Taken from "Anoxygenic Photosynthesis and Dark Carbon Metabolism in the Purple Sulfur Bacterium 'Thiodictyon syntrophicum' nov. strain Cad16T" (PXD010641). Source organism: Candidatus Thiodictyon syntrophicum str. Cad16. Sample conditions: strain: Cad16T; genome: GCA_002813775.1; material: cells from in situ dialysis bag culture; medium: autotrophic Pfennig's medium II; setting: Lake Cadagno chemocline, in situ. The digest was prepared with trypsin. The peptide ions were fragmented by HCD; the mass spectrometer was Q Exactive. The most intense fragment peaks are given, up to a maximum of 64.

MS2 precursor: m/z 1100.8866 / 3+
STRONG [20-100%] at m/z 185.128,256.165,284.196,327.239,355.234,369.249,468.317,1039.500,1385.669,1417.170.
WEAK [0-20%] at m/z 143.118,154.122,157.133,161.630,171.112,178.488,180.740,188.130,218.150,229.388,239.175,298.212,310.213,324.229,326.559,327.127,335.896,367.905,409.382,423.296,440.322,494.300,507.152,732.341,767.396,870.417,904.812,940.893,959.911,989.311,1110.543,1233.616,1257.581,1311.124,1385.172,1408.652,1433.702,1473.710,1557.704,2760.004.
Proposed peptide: ALAVLPDNITTDHLSPSNAIM[+15.9949]ANSASGEYLAK
Confidence: good
Molecular formula: C142H230N38O50S
Calculated monoisotopic mass: 3299.6344 Da
Precursor error: +1.1 ppm
Backbone bonds with an ion: 11 of 31
Protein match: aconitate hydratase (THSYN_26575, A0A2K8UGA2)
Residues: 630-661
Order not shown by the fragments: A1-L2, P6-S15, P16-I20, N23-A25, S26-E28, Y29-L30, A31-K32
Peak labels:
ion	m/z
y2	218.150
y4	494.300
y7	767.396
y10	1039.500
y11	1110.543
y12	1257.581
y17++	870.417
y27++	1417.170
y28++	1473.710
b2	185.128
b3	256.165
b4	355.234
b5	468.317
y27-CH4SO++	1385.172
y27-NH3++	1408.652
a2	157.133
a4	327.239
a5	440.322
internal AV-CO	143.118
internal AV	171.112
internal LAV	284.196
internal VLP	310.213
internal PDN	327.127